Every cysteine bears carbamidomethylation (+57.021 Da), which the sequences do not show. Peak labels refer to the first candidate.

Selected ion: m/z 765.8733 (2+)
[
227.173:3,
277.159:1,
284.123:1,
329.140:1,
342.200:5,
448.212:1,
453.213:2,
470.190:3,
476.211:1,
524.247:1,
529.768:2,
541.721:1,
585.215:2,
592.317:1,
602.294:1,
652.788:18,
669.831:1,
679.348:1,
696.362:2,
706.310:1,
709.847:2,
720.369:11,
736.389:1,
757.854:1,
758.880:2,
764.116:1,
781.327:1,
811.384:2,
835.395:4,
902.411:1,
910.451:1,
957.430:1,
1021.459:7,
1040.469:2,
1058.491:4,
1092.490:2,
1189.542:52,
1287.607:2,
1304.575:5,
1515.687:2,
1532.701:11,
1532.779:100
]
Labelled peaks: 453.213 y_3 +YDR | 524.247 y_4 +A | 720.369 y_6 +PV | 835.395 y_7 +D | 1021.459 y_9 +GE | 1092.490 y_10 +A | 1189.542 y_11 +P | 1304.575 y_12 +D | 652.788 y_12++ | 227.173 b_2 +II | 342.200 b_3 +D | 696.362 b_7 | 811.384 b_8 +D | 284.123 int(DPA) | 470.190 int(PAGED)
Shortlist:
1. IIDPAGEDPVAYDR (confidence 99%)
Mods: none
Elemental formula: C67H103N17O24
Calculated monoisotopic mass: 1529.7362 Da
Mass error: -2.7 ppm
Explained intensity: 44%
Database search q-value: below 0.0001
From protein: Multicopper oxidase PcoA (CCNA_01015, A0A0H3C598)
Position in protein: 155-168
Taxon: Caulobacter vibrioides
Precursor neutral mass: 1529.732 Da

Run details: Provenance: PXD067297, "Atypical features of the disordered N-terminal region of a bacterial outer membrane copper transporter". Organism of origin: Caulobacter vibrioides NA1000. Recorded for this sample: strain: NA1000; medium: PYE. Digestion: trypsin. Acquired on timsTOF Pro.